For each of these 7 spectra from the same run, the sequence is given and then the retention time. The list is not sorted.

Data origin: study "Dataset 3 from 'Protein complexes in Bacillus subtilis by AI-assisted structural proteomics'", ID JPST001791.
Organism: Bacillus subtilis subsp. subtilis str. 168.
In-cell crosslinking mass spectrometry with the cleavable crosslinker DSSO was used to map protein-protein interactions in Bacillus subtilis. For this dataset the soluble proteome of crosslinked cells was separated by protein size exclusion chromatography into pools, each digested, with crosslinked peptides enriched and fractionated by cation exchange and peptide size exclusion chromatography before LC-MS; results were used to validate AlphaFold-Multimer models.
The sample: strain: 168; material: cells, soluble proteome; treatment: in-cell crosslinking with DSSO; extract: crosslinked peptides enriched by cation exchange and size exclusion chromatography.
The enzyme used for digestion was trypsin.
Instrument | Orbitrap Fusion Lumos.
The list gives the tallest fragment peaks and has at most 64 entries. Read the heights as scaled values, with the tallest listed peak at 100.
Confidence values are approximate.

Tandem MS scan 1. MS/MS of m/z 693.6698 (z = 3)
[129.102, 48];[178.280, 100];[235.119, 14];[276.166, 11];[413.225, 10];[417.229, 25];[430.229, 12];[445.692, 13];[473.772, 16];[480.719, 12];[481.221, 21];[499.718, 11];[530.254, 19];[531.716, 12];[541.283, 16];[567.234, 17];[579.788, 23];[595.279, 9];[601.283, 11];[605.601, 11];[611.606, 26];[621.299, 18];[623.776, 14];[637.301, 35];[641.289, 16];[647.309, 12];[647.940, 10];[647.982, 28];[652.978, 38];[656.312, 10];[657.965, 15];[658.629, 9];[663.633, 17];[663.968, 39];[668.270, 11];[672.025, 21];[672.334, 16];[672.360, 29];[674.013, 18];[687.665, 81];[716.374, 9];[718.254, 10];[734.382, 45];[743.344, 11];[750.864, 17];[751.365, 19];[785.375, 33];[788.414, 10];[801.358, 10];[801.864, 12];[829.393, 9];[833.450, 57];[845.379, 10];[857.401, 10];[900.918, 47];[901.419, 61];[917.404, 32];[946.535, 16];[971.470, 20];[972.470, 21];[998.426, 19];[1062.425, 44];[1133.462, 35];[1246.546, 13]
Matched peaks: 276.166: y2, 413.225: y3, 541.283: y4, 656.312: y5, 743.344: y6, 445.692: y7^2, 1062.425: y9, 531.716: y9^2, 1133.462: y10, 567.234: y10^2, 1246.546: y11, 623.776: y11^2, 971.470: y18^2, 647.982: y18^3, 235.119: b2, 621.299: b6, 734.382: b7, 833.450: b8, 417.229: b8^2, 946.535: b9, 473.772: b9^2, 998.426: y9-64, 499.718: y9-64^2, 716.374: b7-18, 672.334: prec-64^3, 687.665: prec-18^3
Top hit: HPEASVIVLAGDM[Oxidation]SDQHTR
Posterior probability: 99%
tR = 20.4 min

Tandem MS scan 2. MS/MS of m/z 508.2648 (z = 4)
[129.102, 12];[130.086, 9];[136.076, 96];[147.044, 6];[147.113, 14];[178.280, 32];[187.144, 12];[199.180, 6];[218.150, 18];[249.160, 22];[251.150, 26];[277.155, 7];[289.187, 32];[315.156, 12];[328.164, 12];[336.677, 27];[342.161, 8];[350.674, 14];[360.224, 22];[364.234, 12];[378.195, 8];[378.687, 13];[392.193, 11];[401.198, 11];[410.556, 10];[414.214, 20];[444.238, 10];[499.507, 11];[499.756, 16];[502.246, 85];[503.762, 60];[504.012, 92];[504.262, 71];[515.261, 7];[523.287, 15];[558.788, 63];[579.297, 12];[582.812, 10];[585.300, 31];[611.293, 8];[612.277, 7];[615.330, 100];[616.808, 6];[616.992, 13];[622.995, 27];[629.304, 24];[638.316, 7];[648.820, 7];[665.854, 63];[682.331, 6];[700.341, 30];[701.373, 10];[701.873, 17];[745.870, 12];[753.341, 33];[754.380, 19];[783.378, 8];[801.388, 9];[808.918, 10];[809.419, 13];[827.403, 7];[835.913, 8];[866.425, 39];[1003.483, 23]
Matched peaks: 147.113: y1, 218.150: y2, 289.187: y3, 360.224: y4, 523.287: y5, 638.316: y6, 753.341: y7, 866.425: y8, 1003.483: y9, 502.246: y9^2, 558.788: y10^2, 615.330: y11^2, 410.556: y11^3, 665.854: y12^2, 444.238: y12^3, 701.373: y13^2, 808.918: y15^2, 585.300: y16^3, 622.995: y17^3, 277.155: b2, 414.214: b3, 515.261: b4, 629.304: b5, 315.156: b5^2, 700.341: b6, 350.674: b6^2, 801.388: b7, 401.198: b7^2, 582.812: b10^2, 754.380: b13^2, 835.913: b14^2, 129.102: y1-18, 130.086: y1-17, 611.293: b5-18, 612.277: b5-17, 682.331: b6-18, 342.161: b6-17^2, 783.378: b7-18, 392.193: b7-18^2, 745.870: b13-17^2, 827.403: b14-17^2, 249.160: a2, 503.762: prec-18^4, 504.012: prec-17^4, 251.150: int. IH, 364.234: int. IIH, 136.076: Y immonium, 504.262: prec-17^4 13C, 701.873: y13^2 13C, 809.419: y15^2 13C
Top hit: YIHTNATIIHIDDYAAAK
Posterior probability: 99%
tR = 30.0 min

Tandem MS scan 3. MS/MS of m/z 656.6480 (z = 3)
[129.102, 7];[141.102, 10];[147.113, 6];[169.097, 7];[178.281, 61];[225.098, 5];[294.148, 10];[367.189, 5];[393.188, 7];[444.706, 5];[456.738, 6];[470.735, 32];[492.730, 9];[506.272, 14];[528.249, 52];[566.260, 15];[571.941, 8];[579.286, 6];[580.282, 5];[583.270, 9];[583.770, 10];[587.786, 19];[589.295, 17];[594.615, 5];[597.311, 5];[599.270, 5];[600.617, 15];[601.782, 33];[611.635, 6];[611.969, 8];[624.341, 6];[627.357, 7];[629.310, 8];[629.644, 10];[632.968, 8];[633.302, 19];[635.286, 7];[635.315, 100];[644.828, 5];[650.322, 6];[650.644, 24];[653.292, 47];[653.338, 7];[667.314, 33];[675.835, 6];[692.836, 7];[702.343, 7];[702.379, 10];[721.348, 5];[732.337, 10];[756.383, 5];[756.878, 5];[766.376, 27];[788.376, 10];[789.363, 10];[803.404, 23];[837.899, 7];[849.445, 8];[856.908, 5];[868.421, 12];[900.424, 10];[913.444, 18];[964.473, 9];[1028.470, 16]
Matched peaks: 147.113: y1, 294.148: y2, 566.260: y5, 653.292: y6, 766.376: y7, 913.444: y8, 1028.470: y9, 583.270: y10^2, 667.314: y12^2, 788.376: y14^2, 856.908: y15^2, 900.424: y16^2, 600.617: y16^3, 632.968: y17^3, 169.097: b2, 393.188: b4, 506.272: b5, 635.315: b6, 803.404: b8, 470.735: b9^2, 528.249: b10^2, 601.782: b11^2, 837.899: b16^2, 129.102: y1-18, 589.295: y6-64, 635.286: y6-18, 702.379: y7-64, 849.445: y8-64, 964.473: y9-64, 756.383: y14-64^2, 868.421: y16-64^2, 692.836: b13-18^2, 721.348: b14-18^2, 141.102: a2, 650.644: prec-18^3, 225.098: int. SH, 583.770: y10^2 13C, 756.878: y14-64^2 13C
Top hit: APSHLEPAHDFISGSQM[Oxidation]K
Posterior probability: 99%
tR = 18.7 min

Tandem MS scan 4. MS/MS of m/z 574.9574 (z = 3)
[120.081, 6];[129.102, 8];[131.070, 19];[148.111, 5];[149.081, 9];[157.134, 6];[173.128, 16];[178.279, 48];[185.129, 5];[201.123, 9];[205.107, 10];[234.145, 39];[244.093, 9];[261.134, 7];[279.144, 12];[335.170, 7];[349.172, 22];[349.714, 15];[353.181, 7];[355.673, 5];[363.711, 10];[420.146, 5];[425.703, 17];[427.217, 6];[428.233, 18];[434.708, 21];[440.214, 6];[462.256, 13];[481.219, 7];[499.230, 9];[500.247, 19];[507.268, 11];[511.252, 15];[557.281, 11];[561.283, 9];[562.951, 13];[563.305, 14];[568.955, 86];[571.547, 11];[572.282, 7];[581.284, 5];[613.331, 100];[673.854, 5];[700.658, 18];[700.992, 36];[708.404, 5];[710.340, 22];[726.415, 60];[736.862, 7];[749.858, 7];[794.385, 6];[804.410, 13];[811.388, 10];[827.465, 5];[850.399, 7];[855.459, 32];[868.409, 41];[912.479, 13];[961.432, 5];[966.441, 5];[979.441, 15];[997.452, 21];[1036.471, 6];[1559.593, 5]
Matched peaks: 234.145: y2, 349.172: y3, 462.256: y4, 563.305: y5, 710.340: y6, 355.673: y6^2, 811.388: y7, 868.409: y8, 434.708: y8^2, 997.452: y9, 499.230: y9^2, 500.247: b4, 613.331: b5, 726.415: b6, 363.711: b6^2, 855.459: b7, 428.233: b7^2, 912.479: b8, 507.268: b9^2, 129.102: y1-18, 804.410: y8-64, 850.399: y8-18, 425.703: y8-18^2, 979.441: y9-18, 708.404: b6-18, 827.465: a7, 568.955: prec-18^3
Top hit: ERVDLLEGTM[Oxidation]TIDSK
Posterior probability: 99%
tR = 30.9 min

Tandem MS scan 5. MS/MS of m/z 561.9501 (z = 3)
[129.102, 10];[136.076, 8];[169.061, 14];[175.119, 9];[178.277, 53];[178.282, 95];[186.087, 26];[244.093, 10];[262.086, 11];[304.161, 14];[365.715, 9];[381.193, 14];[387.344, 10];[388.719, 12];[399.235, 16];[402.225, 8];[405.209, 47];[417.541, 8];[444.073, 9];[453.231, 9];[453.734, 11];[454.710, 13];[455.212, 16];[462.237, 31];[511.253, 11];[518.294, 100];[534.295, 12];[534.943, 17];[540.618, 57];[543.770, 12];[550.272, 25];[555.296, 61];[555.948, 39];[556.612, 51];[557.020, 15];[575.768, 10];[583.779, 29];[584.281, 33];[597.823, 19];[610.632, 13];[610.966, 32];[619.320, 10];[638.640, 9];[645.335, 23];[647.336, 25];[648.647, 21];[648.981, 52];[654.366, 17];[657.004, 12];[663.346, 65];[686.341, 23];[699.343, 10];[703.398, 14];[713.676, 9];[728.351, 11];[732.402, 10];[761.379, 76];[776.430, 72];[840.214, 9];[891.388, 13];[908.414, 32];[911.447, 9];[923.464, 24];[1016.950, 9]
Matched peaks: 175.119: y1, 304.161: y2, 405.209: y3, 518.294: y4, 647.336: y5, 761.379: y6, 381.193: y6^2, 908.414: y7, 454.710: y7^2, 511.253: y8^2, 399.235: b3, 663.346: b5, 776.430: b6, 388.719: b6^2, 923.464: b7, 462.237: b7^2, 583.779: b9^2, 891.388: y7-17, 645.335: b5-18, 453.231: b7-18^2, 540.618: prec-64^3, 555.948: prec-18^3, 244.093: int. NE, 262.086: int. M[Oxidation]N, 136.076: Y immonium, 584.281: b9^2 13C
Top hit: REIYTLM[Oxidation]NELTER
Posterior probability: 99%
tR = 28.2 min

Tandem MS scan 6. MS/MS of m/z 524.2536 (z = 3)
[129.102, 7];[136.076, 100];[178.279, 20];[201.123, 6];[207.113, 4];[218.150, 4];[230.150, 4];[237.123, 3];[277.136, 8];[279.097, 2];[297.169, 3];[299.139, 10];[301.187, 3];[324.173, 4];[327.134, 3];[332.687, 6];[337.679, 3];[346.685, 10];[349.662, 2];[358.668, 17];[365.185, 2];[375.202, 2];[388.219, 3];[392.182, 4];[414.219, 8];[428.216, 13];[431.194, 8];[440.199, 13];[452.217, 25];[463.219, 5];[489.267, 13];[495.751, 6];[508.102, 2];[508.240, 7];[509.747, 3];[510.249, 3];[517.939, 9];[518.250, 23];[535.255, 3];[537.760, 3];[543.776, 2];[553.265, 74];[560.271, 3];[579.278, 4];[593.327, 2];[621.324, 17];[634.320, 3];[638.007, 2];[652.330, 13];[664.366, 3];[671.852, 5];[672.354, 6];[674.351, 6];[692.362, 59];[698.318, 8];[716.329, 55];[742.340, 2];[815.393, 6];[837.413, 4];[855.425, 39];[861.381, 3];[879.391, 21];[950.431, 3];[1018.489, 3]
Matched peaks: 218.150: y2, 365.185: y3, 452.217: y4, 553.265: y5, 277.136: y5^2, 716.329: y6, 358.668: y6^2, 879.391: y7, 440.199: y7^2, 950.431: y8, 230.150: b2, 508.240: b4, 621.324: b5, 692.362: b6, 346.685: b6^2, 855.425: b7, 428.216: b7^2, 1018.489: b8, 509.747: b8^2, 560.271: b9^2, 129.102: y1-18, 201.123: y2-17, 301.187: y3-64, 388.219: y4-64, 489.267: y5-64, 535.255: y5-18, 652.330: y6-64, 698.318: y6-18, 349.662: y6-18^2, 815.393: y7-64, 861.381: y7-18, 431.194: y7-18^2, 375.202: b3-18, 674.351: b6-18, 337.679: b6-18^2, 837.413: b7-18, 593.327: a5, 664.366: a6, 518.250: prec-18^3, 279.097: int. YD, 299.139: int. YY-28, 327.134: int. YY, 392.182: int. YDL, 463.219: int. YDLA, 136.076: Y immonium, 510.249: b8^2 13C
Top hit: TKYDLAYYTSM[Oxidation]AK
Posterior probability: 99%
tR = 26.1 min

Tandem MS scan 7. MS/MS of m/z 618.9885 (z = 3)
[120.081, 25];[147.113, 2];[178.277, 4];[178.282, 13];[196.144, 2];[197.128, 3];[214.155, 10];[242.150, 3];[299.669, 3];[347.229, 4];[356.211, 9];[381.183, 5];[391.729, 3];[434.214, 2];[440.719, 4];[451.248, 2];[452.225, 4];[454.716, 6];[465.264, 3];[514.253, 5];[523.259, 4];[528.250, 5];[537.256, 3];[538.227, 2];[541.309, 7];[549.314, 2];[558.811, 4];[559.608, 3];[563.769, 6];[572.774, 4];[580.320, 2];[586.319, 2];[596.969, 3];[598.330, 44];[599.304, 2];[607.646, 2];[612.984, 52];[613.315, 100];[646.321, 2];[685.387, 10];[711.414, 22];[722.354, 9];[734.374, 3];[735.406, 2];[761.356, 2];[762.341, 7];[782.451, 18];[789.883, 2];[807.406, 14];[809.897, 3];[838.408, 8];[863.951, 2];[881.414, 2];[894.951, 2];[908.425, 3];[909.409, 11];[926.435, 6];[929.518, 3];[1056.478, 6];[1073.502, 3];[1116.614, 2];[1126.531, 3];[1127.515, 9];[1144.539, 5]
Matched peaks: 147.113: y1, 347.229: y3, 541.309: y5, 598.330: y6, 299.669: y6^2, 711.414: y7, 356.211: y7^2, 782.451: y8, 391.729: y8^2, 929.518: y9, 465.264: y9^2, 722.354: y13^2, 807.406: y15^2, 863.951: y16^2, 242.150: b2, 549.314: b5, 926.435: b8, 1073.502: b9, 537.256: b9^2, 1144.539: b10, 572.774: b10^2, 580.320: y6-18, 761.356: b7-18, 762.341: b7-17, 381.183: b7-18^2, 908.425: b8-18, 909.409: b8-17, 454.716: b8-18^2, 1056.478: b9-17, 528.250: b9-18^2, 1126.531: b10-18, 1127.515: b10-17, 563.769: b10-18^2, 214.155: a2, 612.984: prec-18^3, 613.315: prec-17^3, 120.081: F immonium
Top hit: QIGIHDDFFALGGHSLK
Posterior probability: 99%
tR = 42.9 min